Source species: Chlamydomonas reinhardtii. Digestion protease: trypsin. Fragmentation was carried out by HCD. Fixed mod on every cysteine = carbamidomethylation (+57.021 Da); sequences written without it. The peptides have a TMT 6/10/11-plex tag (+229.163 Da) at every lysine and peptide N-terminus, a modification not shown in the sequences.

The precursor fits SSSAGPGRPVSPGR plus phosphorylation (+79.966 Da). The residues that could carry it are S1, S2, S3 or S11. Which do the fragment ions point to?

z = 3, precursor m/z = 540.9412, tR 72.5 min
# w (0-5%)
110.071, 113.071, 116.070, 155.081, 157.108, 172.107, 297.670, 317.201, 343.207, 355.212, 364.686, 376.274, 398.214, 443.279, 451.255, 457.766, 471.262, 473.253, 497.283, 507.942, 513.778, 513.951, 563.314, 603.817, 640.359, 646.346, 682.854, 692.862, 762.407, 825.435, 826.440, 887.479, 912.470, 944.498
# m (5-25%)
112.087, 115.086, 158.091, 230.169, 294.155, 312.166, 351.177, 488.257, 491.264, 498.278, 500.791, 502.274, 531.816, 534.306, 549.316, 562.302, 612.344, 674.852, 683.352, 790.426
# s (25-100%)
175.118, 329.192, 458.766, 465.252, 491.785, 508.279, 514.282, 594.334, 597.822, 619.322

A fit to b8^2+ at 465.252, b3 at 491.264 and b5 at 619.322 is obtained with S11 and not with S3. The ions b8^2+ at 465.252, b3 at 491.264 and b5 at 619.322 fit S11 and not S2. The evidence from b8^2+ at 465.252, b3 at 491.264 and b5 at 619.322 fits S11 and not S1. Site assignment: S11 (SSSAGPGRPVS[Phospho]PGR).

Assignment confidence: 99%
Ions assigned: y1 (175.118) | y3 (329.192) | b1 (317.201) | b3 (491.264) | b4 (562.302) | b5 (619.322) | b8^2+ (465.252) | b9^2+ (513.778) | b10^2+ (563.314) | y1-18 (157.108) | y1-17 (158.091) | y3-17 (312.166) | y4-98 (398.214) | y5-98 (497.283) | y6-98 (594.334) | y6-98^2+ (297.670) | y13-98^2+ (603.817) | b3-18 (473.253) | b8-17 (912.470) | b11-98^2+ (597.822) | b12-98^2+ (646.346) | a4 (534.306) | p-98^3+ (508.279) | internal-GP (155.081) | Imm-R-17 (112.087) | tag ion (230.169)